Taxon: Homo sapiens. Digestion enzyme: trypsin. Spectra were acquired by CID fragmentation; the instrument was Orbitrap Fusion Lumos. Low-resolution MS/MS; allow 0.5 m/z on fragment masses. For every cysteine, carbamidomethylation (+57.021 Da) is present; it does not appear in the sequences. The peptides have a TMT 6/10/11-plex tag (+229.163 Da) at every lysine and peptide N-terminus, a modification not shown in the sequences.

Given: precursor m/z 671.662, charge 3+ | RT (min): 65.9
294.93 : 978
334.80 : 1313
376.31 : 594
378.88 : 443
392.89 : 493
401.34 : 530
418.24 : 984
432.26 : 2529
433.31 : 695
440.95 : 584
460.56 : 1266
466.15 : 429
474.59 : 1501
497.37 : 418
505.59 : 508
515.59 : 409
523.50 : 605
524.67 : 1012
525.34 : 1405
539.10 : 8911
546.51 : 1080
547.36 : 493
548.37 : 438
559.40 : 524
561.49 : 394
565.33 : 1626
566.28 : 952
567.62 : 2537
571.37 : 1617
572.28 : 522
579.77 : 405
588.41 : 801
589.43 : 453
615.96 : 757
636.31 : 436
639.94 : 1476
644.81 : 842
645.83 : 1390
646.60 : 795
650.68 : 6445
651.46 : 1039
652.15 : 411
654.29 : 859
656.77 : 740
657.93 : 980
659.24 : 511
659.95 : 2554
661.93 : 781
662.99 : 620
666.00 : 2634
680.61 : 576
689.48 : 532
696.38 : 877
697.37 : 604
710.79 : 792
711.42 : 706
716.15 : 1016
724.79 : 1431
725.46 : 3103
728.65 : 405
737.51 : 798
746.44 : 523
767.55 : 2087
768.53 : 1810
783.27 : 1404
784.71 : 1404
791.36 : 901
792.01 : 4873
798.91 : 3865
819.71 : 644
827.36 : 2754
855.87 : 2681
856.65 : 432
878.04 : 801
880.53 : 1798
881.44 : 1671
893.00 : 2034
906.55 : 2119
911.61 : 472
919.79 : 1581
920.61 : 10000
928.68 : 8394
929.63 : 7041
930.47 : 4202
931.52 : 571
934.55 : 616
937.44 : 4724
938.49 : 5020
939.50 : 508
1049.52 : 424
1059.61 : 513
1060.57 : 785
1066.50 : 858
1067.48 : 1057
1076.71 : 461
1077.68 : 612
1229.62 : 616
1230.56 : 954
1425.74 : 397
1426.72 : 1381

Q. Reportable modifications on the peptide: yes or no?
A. Nope.

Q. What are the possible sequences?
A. SDRPVYEGPSMFGGER, probability 0.99

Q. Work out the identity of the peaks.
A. b3²⁺ = 294.93 | y4 = 418.24 | b2 = 432.26 | b2 M+1 = 433.31 | y8²⁺ = 440.95 | b6²⁺ = 474.59 | b7²⁺ = 539.10 | y5 = 565.33 | b8²⁺ = 567.62 | b3-NH3 = 571.37 | b3-NH3 M+1 = 572.28 | b3 = 588.41 | precursor-H2O³⁺ = 666.00 | y6 = 696.38 | b11²⁺ = 724.79 | b5-NH3 = 767.55 | y7 = 783.27 | y14²⁺ = 791.36 | b13²⁺ = 827.36 | b14²⁺ = 855.87 | y8 = 880.53 | y9 = 937.44 | b7-NH3 = 1059.61 | y10 = 1066.50 | b7 = 1076.71 | y11 = 1229.62 | b9 = 1230.56 | y13 = 1425.74

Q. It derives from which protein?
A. YLP motif-containing protein 1 (YLPM1, P49750), residues 1770 to 1785.

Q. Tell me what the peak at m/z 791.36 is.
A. m/z 791.36 corresponds to y14²⁺, i.e. the last 14 residues (RPVYEGPSMFGGER), charge 2+.